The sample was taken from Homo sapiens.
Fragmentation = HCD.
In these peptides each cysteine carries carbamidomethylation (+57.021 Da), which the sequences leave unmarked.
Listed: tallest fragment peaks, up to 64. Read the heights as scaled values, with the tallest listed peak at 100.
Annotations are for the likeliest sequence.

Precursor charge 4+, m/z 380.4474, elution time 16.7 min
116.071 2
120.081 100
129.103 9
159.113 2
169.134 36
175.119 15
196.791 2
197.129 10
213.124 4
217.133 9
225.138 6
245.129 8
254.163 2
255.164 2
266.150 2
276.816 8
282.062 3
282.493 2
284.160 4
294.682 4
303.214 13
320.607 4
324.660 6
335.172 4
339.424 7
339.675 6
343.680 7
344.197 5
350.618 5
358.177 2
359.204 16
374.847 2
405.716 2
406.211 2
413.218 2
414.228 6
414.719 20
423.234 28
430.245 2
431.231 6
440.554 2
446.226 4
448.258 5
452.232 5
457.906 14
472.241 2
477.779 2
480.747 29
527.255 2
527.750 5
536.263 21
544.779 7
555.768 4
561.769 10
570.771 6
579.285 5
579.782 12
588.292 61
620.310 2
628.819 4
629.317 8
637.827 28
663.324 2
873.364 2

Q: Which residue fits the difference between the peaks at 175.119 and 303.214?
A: Gap 128.095: lysine (K), residue mass 128.095.

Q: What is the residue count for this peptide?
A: Residue count: 12.

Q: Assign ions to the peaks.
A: 120.08 -> Imm-F; 588.29 -> y(9) 2+; 169.13 -> internal PV-CO; 480.75 -> y(7) 2+; 423.23 -> y(6) 2+; 637.83 -> y(10) 2+; 536.26 -> y(8)-NH3 2+; 414.72 -> y(6)-NH3 2+; 359.20 -> y(5) 2+; 175.12 -> y(1); 457.91 -> y(11) 3+; 303.21 -> y(2); 579.78 -> y(9)-NH3 2+; 197.13 -> internal PV; 217.13 -> a(2); 629.32 -> y(10)-NH3 2+; 245.13 -> b(2); 343.68 -> y(11) 4+; 544.78 -> y(8) 2+; 414.23 -> y(6)-H2O 2+; 431.23 -> b(4); 579.29 -> y(9)-H2O 2+; 344.20 -> b(3); 294.68 -> y(4) 2+; 284.16 -> internal PVS; 628.82 -> y(10)-H2O 2+; 266.15 -> internal PVS-H2O; 196.79 -> y(4) 3+; 413.22 -> b(4)-H2O; 282.49 -> y(6) 3+

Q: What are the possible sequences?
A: FPVSQDQEREKR
Match confidence: very strong